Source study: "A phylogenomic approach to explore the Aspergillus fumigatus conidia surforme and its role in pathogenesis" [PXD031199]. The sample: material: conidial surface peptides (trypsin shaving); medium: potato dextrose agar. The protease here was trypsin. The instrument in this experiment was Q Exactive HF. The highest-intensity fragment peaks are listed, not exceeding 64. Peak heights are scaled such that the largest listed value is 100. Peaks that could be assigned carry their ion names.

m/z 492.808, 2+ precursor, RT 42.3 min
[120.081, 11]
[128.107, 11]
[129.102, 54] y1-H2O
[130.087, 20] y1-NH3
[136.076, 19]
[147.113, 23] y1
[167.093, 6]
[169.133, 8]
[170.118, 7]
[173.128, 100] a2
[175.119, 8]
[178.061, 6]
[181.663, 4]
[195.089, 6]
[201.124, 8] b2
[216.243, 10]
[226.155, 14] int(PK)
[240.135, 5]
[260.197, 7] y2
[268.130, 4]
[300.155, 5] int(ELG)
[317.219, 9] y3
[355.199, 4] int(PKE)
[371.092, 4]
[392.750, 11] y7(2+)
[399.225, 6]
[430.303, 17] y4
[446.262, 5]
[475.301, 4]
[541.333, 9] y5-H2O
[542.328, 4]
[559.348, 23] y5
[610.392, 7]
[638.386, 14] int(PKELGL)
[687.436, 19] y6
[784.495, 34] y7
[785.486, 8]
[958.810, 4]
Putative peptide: SIPKELGLK
Reliability: almost certain, 99%
Could also be: n/a
Modified residues: none
Chemical formula: C45H81N11O13
Calculated mass: 983.6015 Da
Cleavages seen: 7 of 8
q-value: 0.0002
Neutral mass: 983.601 Da
Peptide ends: one end was not made by the enzyme
Order taken from the database: S1-I2